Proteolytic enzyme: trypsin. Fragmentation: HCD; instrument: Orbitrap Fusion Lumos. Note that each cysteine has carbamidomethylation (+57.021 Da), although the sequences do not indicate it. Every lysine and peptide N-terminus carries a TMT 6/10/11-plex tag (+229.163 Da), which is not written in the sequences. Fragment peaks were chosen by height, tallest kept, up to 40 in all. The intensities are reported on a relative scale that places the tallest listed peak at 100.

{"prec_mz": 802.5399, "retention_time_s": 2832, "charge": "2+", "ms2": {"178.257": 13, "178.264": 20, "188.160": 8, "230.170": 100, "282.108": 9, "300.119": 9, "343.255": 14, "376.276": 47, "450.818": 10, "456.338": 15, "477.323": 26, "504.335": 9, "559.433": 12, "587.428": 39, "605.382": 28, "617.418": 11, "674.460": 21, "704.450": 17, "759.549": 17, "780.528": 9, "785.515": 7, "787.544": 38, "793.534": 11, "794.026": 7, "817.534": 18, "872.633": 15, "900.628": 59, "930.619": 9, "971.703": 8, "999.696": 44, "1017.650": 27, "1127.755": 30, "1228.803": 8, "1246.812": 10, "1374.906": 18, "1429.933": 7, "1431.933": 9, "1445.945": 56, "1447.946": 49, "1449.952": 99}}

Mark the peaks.
376.276 y1; 477.323 y2; 605.382 y3; 704.450 y4; 817.534 y5; 930.619 y6; 1017.650 y7; 587.428 b1; 674.460 b2; 787.544 b3; 900.628 b4; 450.818 b4++; 999.696 b5; 1127.755 b6; 1228.803 b7; 559.433 a1; 759.549 a3; 872.633 a4; 971.703 a5; 793.534 precursor-H2O++; 794.026 precursor-NH3++; 230.170 intact tag

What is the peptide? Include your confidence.
* KSLLVQTK | 99%

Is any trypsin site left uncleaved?
1, C-terminal to K1.

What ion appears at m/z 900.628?
m/z 900.628 represents b4, namely the first 4 residues (KSLL), charge 1+.